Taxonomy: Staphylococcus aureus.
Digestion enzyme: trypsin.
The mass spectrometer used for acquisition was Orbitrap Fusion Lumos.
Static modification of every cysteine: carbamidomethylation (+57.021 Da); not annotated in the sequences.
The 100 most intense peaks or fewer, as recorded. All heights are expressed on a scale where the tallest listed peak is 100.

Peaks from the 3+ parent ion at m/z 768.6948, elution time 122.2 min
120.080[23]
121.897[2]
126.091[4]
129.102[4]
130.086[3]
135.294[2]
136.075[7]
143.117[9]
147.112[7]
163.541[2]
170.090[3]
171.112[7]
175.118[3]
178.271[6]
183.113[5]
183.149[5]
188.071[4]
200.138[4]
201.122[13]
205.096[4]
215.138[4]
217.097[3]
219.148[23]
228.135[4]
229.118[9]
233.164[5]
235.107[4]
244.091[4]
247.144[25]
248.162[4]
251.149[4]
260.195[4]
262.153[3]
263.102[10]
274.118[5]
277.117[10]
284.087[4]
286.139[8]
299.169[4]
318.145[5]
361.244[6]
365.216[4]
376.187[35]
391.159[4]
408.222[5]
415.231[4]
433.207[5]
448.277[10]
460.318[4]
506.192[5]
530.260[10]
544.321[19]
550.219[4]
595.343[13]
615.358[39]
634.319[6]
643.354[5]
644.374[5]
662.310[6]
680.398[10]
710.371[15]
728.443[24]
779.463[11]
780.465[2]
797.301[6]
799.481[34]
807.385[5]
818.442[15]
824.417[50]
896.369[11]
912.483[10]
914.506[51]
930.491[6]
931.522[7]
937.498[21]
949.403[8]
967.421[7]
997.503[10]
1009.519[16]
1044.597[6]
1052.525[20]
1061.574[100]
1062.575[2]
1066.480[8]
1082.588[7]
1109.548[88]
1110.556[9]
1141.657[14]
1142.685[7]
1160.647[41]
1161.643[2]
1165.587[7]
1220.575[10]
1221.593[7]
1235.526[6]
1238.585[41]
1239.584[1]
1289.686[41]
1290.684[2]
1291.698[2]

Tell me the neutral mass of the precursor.
2303.063 Da, the result of (m/z minus 1.00728) times 3.

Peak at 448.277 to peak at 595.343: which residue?
It works out to 147.066, which fits phenylalanine (F) (residue mass 147.068).

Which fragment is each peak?
ion	m/z
Imm-F	120.080
y(1)-H2O	129.102
y(1)-NH3	130.086
y(1)	147.112
y(2)	260.195
b(3)-H2O	274.118
internal DVA	286.139
y(3)	361.244
internal FDQ	391.159
internal FDVA	433.207
y(4)	448.277
y(5)	595.343
y(6)	710.371
b(7)	797.301
y(7)-NH3	807.385
y(7)	824.417
b(8)	896.369
y(8)	937.498
b(9)-H2O	949.403
b(9)	967.421
y(9)	1052.525
b(10)	1066.480
y(10)	1109.548
y(10) isotope	1110.556
y(11)-H2O	1220.575
b(12)-NH3	1235.526
y(11)	1238.585
y(11) isotope	1239.584

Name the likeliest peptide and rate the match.
GSFDQFDVAVEGDINDFSTLK
How sure: 99%
Other candidates: none found